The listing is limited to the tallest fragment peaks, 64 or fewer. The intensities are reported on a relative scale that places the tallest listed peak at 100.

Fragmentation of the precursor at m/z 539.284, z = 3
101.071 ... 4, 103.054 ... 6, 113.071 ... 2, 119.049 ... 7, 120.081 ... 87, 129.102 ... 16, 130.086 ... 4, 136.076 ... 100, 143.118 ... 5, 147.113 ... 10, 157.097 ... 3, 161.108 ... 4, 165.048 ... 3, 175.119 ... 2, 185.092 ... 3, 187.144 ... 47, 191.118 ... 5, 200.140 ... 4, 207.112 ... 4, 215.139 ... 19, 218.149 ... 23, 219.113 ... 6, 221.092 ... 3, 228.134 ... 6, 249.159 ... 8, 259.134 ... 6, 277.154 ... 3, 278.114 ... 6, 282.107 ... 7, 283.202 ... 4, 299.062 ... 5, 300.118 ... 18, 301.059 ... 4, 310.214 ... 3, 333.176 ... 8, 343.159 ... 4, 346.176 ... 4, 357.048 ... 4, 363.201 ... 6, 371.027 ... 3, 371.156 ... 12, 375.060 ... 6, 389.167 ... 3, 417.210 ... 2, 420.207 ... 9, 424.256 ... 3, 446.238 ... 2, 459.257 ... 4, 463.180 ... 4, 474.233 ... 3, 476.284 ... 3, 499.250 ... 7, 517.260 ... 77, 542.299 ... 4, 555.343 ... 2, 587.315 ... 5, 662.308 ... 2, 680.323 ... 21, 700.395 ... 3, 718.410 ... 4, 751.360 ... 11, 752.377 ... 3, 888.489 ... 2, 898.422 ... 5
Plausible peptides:
  TLLYGGLFAYPADSK: 99%
Chemical formula: C77H114N16O22
Calculated monoisotopic mass: 1614.8294 Da
Measured neutral mass: 1614.830 Da
Residues whose order the peaks leave open: T1-L2, L3-L7, A12-S14
Ions assigned:
101.071 ... 4 ?, 103.054 ... 6 ?, 113.071 ... 2 ?, 119.049 ... 7 ?, 120.081 ... 87 immonium F, 129.102 ... 16 y(1)-H2O, 130.086 ... 4 y(1)-NH3, 136.076 ... 100 immonium Y, 143.118 ... 5 ?, 147.113 ... 10 y(1), 157.097 ... 3 ?, 161.108 ... 4 ?, 165.048 ... 3 ?, 175.119 ... 2 ?, 185.092 ... 3 ?, 187.144 ... 47 a(2), 191.118 ... 5 internal-FA-CO, 200.140 ... 4 ?, 207.112 ... 4 ?, 215.139 ... 19 b(2), 218.149 ... 23 ?, 219.113 ... 6 internal-FA, 221.092 ... 3 internal-YG, 228.134 ... 6 internal-GGL, 249.159 ... 8 internal-LY-CO, 259.134 ... 6 y(5)²⁺, 277.154 ... 3 internal-LY, 278.114 ... 6 internal-YGG, 282.107 ... 7 ?, 283.202 ... 4 ?, 299.062 ... 5 ?, 300.118 ... 18 ?, 301.059 ... 4 ?, 310.214 ... 3 b(3)-H2O, 333.176 ... 8 ?, 343.159 ... 4 ?, 346.176 ... 4 ?, 357.048 ... 4 ?, 363.201 ... 6 ?, 371.027 ... 3 ?, 371.156 ... 12 internal-PADS, 375.060 ... 6 ?, 389.167 ... 3 ?, 417.210 ... 2 ?, 420.207 ... 9 y(4), 424.256 ... 3 ?, 446.238 ... 2 ?, 459.257 ... 4 ?, 463.180 ... 4 ?, 474.233 ... 3 ?, 476.284 ... 3 ?, 499.250 ... 7 y(5)-H2O, 517.260 ... 77 y(5), 542.299 ... 4 ?, 555.343 ... 2 ?, 587.315 ... 5 b(6)-H2O, 662.308 ... 2 y(6)-H2O, 680.323 ... 21 y(6), 700.395 ... 3 b(7)-H2O, 718.410 ... 4 b(7), 751.360 ... 11 y(7), 752.377 ... 3 ?, 888.489 ... 2 ?, 898.422 ... 5 y(8)

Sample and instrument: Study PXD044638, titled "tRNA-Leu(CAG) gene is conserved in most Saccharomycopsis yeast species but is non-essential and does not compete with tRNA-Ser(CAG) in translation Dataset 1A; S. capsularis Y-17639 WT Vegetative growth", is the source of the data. This sample is of Saccharomycopsis capsularis origin. Sample details: strain: NRRL Y-17639; genotype: wild type; material: cells; medium: YPD agar; time: vegetative growth, 3 days. enzyme=trypsin. The data come from Q Exactive. These are deconvoluted peaks, so an ion of higher charge, the precursor included, can appear at its 1+ m/z.